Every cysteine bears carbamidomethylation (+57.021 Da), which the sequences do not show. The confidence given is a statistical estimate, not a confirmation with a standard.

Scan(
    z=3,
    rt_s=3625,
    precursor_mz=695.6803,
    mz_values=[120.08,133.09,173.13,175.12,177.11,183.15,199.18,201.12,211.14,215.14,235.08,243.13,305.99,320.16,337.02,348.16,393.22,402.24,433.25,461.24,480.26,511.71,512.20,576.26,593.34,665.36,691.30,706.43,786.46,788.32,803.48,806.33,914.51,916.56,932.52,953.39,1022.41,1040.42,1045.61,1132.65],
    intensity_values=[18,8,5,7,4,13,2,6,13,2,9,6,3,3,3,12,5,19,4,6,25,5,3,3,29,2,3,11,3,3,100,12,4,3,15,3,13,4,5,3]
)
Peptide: M(+15.99)SLIDDDFSLEPLISAFR - almost certain, 99%
Formula: C93H145N21O31S; Theoretical neutral mass: 2084.0136 Da; Precursor mass error: +2.6 ppm; Source protein: G-protein coupled receptor-associated sorting protein 2 (GPRASP2, Q96D09); Protein's organism: Homo sapiens; Observed mass: 2084.019 Da
Peak labels:
- 120.08: imm(F)
- 173.13: internal SL-CO
- 175.12: y1
- 183.15: internal PL-CO
- 201.12: internal SL
- 211.14: internal PL
- 215.14: internal LE-CO
- 235.08: b2
- 243.13: internal LE
- 320.16: a3
- 348.16: b3
- 393.22: y3
- 402.24: y7²⁺
- 433.25: a4
- 461.24: b4
- 480.26: y4
- 593.34: y5
- 691.30: b6
- 706.43: y6
- 786.46: y7-NH3
- 788.32: b7-H2O
- 803.48: y7
- 806.33: b7
- 914.51: y8-H2O
- 932.52: y8
- 953.39: b8
- 1022.41: b9-H2O
- 1040.42: b9
- 1045.61: y9

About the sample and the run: Sampled organism(s): Homo sapiens. The digestion used trypsin. Frag. method: HCD.